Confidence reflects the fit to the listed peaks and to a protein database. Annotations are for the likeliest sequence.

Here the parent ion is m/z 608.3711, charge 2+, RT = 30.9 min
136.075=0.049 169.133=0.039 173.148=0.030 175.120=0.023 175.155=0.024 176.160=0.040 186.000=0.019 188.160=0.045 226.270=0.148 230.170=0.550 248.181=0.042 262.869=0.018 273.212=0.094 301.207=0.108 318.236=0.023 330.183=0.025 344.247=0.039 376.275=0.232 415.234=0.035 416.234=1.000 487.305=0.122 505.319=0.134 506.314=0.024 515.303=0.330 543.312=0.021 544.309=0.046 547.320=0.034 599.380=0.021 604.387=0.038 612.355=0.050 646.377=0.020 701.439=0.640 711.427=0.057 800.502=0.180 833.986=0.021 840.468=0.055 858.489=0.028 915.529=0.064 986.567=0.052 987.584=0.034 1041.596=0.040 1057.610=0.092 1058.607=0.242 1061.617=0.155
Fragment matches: intact tag 230.170 | a1 273.212 | b1 301.207 | y1 376.275 | b2 416.234 | a3 487.305 | y2 505.319 | b3 515.303 | y3 604.387 | b4 612.355 | y4 701.439 | b5 711.427 | y5 800.502 | b6 840.468 | y6 915.529
First choice: [TMT6plex]-ADVPVEK[TMT6plex] [99%]
Mass error: +0.0 ppm | Intensity explained: 72% | Cleavages seen: 6 of 6 | Protein: Calmodulin-regulated spectrin-associated protein 2 (CAMSAP2, Q08AD1) | Taxon: Homo sapiens | Measured neutral mass: 1214.728 Da

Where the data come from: The sample was prepared from Homo sapiens. Conditions of this sample: strain: SaOS-2; material: osteosarcoma cells; tmt mix: MST4 overexpression and empty vector control, three replicates each. Proteins were cut into peptides with trypsin. Acquisition details: instrument Orbitrap Fusion, fragmentation HCD.